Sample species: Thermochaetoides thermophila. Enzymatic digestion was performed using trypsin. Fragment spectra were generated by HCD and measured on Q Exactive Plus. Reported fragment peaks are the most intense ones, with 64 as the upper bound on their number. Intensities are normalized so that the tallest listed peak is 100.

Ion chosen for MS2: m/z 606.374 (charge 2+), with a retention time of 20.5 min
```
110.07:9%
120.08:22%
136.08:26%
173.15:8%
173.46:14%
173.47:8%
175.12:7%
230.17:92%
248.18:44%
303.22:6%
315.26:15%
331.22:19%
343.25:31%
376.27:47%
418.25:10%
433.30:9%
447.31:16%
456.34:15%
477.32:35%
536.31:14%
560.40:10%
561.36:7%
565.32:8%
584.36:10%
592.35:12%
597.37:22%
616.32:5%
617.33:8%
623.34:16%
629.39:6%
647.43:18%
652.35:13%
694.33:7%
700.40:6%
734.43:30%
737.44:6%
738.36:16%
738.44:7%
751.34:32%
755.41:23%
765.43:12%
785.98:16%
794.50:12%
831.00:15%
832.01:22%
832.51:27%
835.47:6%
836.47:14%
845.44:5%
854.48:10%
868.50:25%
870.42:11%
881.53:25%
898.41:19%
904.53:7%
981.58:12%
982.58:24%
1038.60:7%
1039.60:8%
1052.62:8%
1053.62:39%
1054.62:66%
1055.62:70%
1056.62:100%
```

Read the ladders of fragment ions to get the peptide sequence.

For the precursor at m/z 606.374 in charge state 2+, the neutral mass is 1210.733 Da.

y-ion series, C-terminus onward, starting at 19.018 (water plus a proton):
y1 376.27: +357.25 = K(+229.16)
y2 447.31: +71.04 = A
y3 560.40: +113.09 = L/I
y4 647.43: +87.03 = S
y5 794.50: +147.07 = F
y6 881.53: +87.03 = S
Gap from the last y ion to MH+: 330.21 = T with the terminal +229.16

b series, read from the N-terminus, starting from a proton (1.007):
b1 331.22: +330.21 = T with the terminal +229.16
b2 418.25: +87.03 = S
b3 565.32: +147.07 = F
b4 652.35: +87.03 = S
b5 765.43: +113.08 = L/I
b6 836.47: +71.04 = A
Last b ion to whole peptide (MH+, less water): 357.26 = K(+229.16)

Match = (tmt)-TSFSLAK(tmt), mass (calc.) = 1210.733 Da. The mass differences alone cannot distinguish L from I.

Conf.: confident
Peak assignments: y1 376.27 | y2 447.31 | y3 560.40 | y4 647.43 | y5 794.50 | y6 881.53 | b1 331.22 | b2 418.25 | b3 565.32 | b4 652.35 | b5 765.43 | b6 836.47 | a1 303.22 | a5 737.44 | prec-H2O^2 597.37 | imm(F) 120.08 | whole tag 230.17